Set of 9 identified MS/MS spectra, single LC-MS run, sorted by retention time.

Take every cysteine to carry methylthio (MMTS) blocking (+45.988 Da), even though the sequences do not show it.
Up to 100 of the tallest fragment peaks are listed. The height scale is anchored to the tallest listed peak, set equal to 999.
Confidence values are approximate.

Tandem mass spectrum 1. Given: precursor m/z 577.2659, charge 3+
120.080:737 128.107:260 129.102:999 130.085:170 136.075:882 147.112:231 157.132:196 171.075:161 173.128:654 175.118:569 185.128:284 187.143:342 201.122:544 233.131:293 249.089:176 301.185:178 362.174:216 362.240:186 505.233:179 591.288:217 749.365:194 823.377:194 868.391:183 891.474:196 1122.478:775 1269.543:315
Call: VTM[+15.9949]LFDEEEEESKK
Confidence: fairly confident
Mass error: -0.3 ppm
Intensity explained: 56%
Bond coverage: 6 of 13
From protein: Probable serine/threonine-protein kinase HSL1 (HSL1, P34244)
Ions assigned: 129.102: y1-H2O, 1122.478: y9, 120.080: imm(F), 173.128: a2, 201.122: b2, 1269.543: y10, 147.112: y1, 362.174: int(TM[+15.9949]L), 749.365: y6, 362.240: y3, 249.089: int(TM[+15.9949]), 130.085: y1-NH3

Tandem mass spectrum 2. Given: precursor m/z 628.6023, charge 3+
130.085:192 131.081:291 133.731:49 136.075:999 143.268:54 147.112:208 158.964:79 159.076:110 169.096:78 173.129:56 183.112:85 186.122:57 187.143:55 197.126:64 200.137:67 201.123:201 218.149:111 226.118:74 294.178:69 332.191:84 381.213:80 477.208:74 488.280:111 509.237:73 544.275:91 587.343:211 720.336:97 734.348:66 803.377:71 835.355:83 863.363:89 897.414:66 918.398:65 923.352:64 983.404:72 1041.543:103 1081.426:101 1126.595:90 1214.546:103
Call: SAFERDEMDMQYYAK
Confidence: confident
Mass error: -0.8 ppm
Intensity explained: 59%
Bond coverage: 8 of 14
From protein: Suppressor of glycerol defect protein 1 (SGD1, Q06132)
Ions assigned: 136.075: imm(Y), 131.081: a2, 147.112: y1, 201.123: y2-NH3, 130.085: y1-NH3, 218.149: y2, 159.076: b2, 1081.426: b9, 544.275: y4, 863.363: y13++, 835.355: b7, 381.213: y3, 803.377: y6, 200.137: y2-H2O, 918.398: y7

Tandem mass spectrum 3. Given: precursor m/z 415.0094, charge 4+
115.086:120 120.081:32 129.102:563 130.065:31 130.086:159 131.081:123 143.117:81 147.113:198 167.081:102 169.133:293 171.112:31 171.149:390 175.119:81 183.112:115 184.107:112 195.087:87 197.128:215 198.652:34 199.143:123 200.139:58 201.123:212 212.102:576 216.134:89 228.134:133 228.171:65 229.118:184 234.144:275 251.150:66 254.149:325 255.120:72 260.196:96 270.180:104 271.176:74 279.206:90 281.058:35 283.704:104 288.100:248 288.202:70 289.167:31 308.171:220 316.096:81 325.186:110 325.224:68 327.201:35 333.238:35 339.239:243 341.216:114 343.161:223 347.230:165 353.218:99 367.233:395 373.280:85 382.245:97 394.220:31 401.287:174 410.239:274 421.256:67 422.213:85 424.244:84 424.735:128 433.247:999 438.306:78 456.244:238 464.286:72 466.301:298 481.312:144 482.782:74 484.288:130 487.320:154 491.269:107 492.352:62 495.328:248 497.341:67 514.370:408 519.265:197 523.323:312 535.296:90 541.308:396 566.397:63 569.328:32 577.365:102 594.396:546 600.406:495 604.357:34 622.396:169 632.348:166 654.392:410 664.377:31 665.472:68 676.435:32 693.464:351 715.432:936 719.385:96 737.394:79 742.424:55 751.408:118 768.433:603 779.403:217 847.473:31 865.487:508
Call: VKPVGIVVPNLGHLSK
Confidence: confident
Mass error: -0.1 ppm
Intensity explained: 55%
Bond coverage: 13 of 15
From protein: Long-chain-fatty-acid--CoA ligase 4 (FAA4, P47912)
Ions assigned: 433.247: y8++, 715.432: y14++, 768.433: y7, 129.102: y1-H2O, 594.396: b6, 865.487: y8, 654.392: y6, 541.308: y5, 367.233: int(PVGI), 693.464: b7, 254.149: int(PVG), 466.301: int(PVGIV), 234.144: y2, 410.239: int(VVPN), 308.171: int(LGH), 147.113: y1, 519.265: int(PNLGH), 632.348: int(PNLGHL), 347.230: y3, 130.086: y1-NH3, 481.312: b5, 484.288: y4, 424.735: y8-NH3++, 751.408: y7-NH3, 325.186: int(PNL), 270.180: int(VGI), 577.365: b6-NH3, 382.245: int(KPVG), 216.134: y2-H2O, 422.213: int(NLGH), 424.244: y8-H2O++, 482.782: y9++, 464.286: b5-NH3, 325.224: b3, 665.472: a7, 421.256: int(LGHL), 228.171: b2, 566.397: a6, 676.435: b7-NH3, 289.167: y8+++, 847.473: y8-H2O

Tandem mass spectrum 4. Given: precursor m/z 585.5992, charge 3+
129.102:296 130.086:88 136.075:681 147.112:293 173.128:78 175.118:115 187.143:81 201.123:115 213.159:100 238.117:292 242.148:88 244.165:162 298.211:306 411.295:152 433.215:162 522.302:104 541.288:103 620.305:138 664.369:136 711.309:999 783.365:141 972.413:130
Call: RFEYDFNYDQMVK
Confidence: fairly confident
Mass error: -0.7 ppm
Intensity explained: 61%
Bond coverage: 5 of 12
From protein: Ubiquitin carboxyl-terminal hydrolase 15 (UBP15, P50101)
Ions assigned: 711.309: b5, 136.075: imm(Y), 129.102: y1-H2O, 147.112: y1, 433.215: b3, 783.365: y6, 620.305: y5, 972.413: b7, 130.086: y1-NH3

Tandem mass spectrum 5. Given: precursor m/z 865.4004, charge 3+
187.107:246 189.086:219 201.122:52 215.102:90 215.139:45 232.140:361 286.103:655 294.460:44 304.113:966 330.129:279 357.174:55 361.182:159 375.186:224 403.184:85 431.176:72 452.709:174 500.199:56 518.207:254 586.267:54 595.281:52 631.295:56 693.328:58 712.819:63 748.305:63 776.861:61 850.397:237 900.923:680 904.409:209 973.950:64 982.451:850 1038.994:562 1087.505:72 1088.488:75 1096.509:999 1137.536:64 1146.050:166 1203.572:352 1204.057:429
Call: STDVDLYTFKEIYDREEEEGR
Confidence: confident
Mass error: -1.0 ppm
Intensity explained: 87%
Bond coverage: 13 of 20
From protein: Dicarboxylic amino acid permease (DIP5, P53388)
Ions assigned: 1096.509: y17++, 304.113: b3, 982.451: y15++, 900.923: y14++, 286.103: b3-H2O, 1038.994: y16++, 232.140: y2, 330.129: int(DVD), 518.207: b5, 187.107: int(DV-CO), 850.397: y13++, 375.186: a4, 189.086: b2, 904.409: y7, 452.709: y7++, 1146.050: y18++, 361.182: y3, 215.102: int(DV), 403.184: b4, 431.176: int(TDVD), 1087.505: y17-H2O++, 1137.536: y18-NH3++, 973.950: y15-NH3++, 712.819: y11++, 748.305: y6, 776.861: y12++, 500.199: b5-H2O, 631.295: b6

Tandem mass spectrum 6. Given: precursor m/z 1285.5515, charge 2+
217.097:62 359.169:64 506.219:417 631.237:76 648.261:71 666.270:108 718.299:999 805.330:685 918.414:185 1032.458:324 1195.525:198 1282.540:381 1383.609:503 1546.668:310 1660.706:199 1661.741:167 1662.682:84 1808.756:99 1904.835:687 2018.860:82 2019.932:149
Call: FTDSTNPFNYTSYNLSPDSEDR
Confidence: confident
Mass error: +0.1 ppm
Intensity explained: 89%
Bond coverage: 12 of 21
From protein: Chitin synthase 3 complex protein CSI2 (CSI2, Q08054)
Ions assigned: 718.299: y6, 1904.835: y16, 805.330: y7, 1383.609: y12, 506.219: y4, 1282.540: y11, 1032.458: y9, 1546.668: y13, 1660.706: y14, 1195.525: y10, 918.414: y8, 666.270: b6, 2018.860: y17, 648.261: b6-H2O, 359.169: int(NPF)

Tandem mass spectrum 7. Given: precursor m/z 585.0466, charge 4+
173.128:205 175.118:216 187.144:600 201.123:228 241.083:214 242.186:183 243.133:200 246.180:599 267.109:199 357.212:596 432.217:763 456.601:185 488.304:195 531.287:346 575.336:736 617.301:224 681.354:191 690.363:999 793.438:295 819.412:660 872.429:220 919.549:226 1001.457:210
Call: LKEMDVLRQEFEEDSLEVK
Confidence: fairly confident
Mass error: +0.1 ppm
Intensity explained: 57%
Bond coverage: 7 of 18
From protein: Protein GCN20 (GCN20, P43535)
Ions assigned: 690.363: y6, 575.336: y5, 819.412: y7, 246.180: y2, 357.212: y3-H2O, 201.123: int(SL), 617.301: b5, 173.128: int(SL-CO), 243.133: int(LE), 488.304: y4, 242.186: b2

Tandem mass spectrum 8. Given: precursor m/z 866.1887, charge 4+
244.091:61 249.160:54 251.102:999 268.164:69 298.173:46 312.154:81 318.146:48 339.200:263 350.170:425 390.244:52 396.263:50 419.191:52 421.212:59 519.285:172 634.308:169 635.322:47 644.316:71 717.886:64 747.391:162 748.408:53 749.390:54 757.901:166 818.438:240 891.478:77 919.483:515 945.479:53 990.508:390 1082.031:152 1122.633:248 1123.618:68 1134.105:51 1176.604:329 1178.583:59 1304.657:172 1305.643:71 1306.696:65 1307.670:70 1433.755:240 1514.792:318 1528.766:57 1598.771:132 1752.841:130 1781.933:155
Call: SYVAGENESSATGWLKPAVPIQWATAIDESRK
Confidence: fairly confident
Mass error: -0.2 ppm
Intensity explained: 73%
Bond coverage: 15 of 31
From protein: Alpha-1,3/1,6-mannosyltransferase ALG2 (ALG2, P43636)
Ions assigned: 251.102: b2, 919.483: y8, 350.170: b3, 990.508: y9, 1176.604: y10, 1514.792: y13, 339.200: int(PIQ), 818.438: y7, 519.285: y4, 1304.657: y11, 634.308: y5, 757.901: y13++, 747.391: y6, 1781.933: y16, 891.478: y16++, 644.316: y11-NH3++, 268.164: int(PAV), 1306.696: y24++, 244.091: int(EN), 421.212: b4, 749.390: y13-NH3++, 390.244: y3

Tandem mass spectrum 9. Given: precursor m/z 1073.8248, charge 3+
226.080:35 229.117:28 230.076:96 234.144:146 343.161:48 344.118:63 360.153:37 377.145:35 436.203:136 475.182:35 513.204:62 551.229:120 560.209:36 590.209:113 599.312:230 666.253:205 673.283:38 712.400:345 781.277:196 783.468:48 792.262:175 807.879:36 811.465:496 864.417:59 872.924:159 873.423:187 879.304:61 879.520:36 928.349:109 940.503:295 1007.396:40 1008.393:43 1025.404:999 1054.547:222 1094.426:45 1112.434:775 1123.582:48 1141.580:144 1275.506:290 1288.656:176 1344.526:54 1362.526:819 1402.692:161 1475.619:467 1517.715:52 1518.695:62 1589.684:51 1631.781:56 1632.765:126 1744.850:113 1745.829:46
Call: ALREEIVENSFNDNLLSYSPFDDDSDSK
Confidence: confident
Mass error: -0.1 ppm
Intensity explained: 91%
Bond coverage: 20 of 27
From protein: Protein ECM21 (ECM21, P38167)
Ions assigned: 1025.404: y9, 1362.526: y12, 1112.434: y10, 811.465: b7, 1475.619: y13, 712.400: b6, 940.503: b8, 1275.506: y11, 599.312: b5, 1054.547: b9, 666.253: y6, 781.277: y7, 873.423: b15++ M+1, 1288.656: b11, 1402.692: b12, 872.924: b15++, 234.144: y2, 1141.580: b10, 436.203: y4, 551.229: y5, 590.209: int(PFDDD), 1744.850: b15, 928.349: y8, 230.076: int(ND), 344.118: int(NDN), 513.204: y9++, 864.417: b15-NH3++, 1344.526: y12-H2O, 1517.715: b13, 1123.582: b10-H2O, 783.468: a7, 343.161: int(VEN), 1094.426: y10-H2O, 1008.393: y9-H2O M+1, 1007.396: y9-H2O, 360.153: int(PFD), 807.879: b14-NH3++, 377.145: int(FND), 475.182: int(PFDD), 229.117: int(VE)

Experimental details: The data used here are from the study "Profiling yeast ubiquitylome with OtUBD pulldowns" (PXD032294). The sample originates from Saccharomyces cerevisiae. The study tests an affinity resin built from a high-affinity ubiquitin-binding domain (OtUBD) for enriching ubiquitylated proteins from budding yeast lysates. One experiment compares OtUBD resin with a control resin under native and denaturing lysis. A second compares OtUBD-enriched ubiquitylomes of wild-type yeast with E3 ligase deletion strains (bre1Δ, pib1Δ) by label-free quantitation. Recorded for this sample: material: whole cell lysate, affinity pulldown eluate; medium: YPD; time: mid-exponential phase. The sample was digested using trypsin. Tandem mass spectra were obtained on Q Exactive.